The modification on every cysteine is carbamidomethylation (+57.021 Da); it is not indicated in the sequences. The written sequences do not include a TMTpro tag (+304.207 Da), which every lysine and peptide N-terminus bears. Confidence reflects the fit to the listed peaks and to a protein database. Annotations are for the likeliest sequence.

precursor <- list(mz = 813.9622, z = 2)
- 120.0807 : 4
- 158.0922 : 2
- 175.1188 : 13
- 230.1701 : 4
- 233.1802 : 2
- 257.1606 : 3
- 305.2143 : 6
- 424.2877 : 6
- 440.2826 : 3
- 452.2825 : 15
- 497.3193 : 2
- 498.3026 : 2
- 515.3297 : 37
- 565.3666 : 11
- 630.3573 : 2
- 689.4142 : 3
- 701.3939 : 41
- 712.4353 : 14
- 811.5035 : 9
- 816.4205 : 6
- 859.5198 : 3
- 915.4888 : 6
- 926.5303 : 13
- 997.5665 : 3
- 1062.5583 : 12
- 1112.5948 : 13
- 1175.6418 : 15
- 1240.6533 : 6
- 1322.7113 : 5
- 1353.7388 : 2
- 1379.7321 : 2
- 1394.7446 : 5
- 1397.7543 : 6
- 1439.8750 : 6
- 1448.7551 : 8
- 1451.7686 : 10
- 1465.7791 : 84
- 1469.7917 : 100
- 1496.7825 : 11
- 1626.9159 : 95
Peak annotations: 175.12 y1 +R; 515.33 y4 +QIV; 630.36 y5 +D; 701.39 y6 +A; 816.42 y7 +D; 915.49 y8 +V; 1062.56 y9 +F; 1175.64 y10 +L; 452.28 b1 +F; 565.37 b2 +L; 712.44 b3 +F; 811.50 b4 +V; 926.53 b5 +D; 997.57 b6 +A; 1112.59 b7 +D; 1240.65 b8 +Q; 1353.74 b9 +I; 158.09 y1-17; 257.16 y2-17; 497.32 y4-18; 498.30 y4-17; 424.29 a1; 1626.92 precursor; 120.08 imm F; 305.21 cleaved tag
Suggested sequence: FLFVDADQIVR 99%
Mods: only the fixed ones | Elemental formula: C70[13C]7H120N16[15N]2O20 | Monoisotopic mass: 1625.9102 Da | Mass error: -0.2 ppm | Intensity explained: 57% | Neutral mass: 1625.910 Da | Order taken from the database: none

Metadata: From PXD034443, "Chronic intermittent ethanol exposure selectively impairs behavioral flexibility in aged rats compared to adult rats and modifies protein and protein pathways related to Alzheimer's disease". Taxonomy: Rattus norvegicus. The sample: material: hippocampus; time: aged (70 weeks old at start); tmt mix: ethanol gavage and water gavage rats; fraction: 12. Enzymatic digestion was performed using trypsin. Tandem mass spectra were obtained on Q Exactive HF.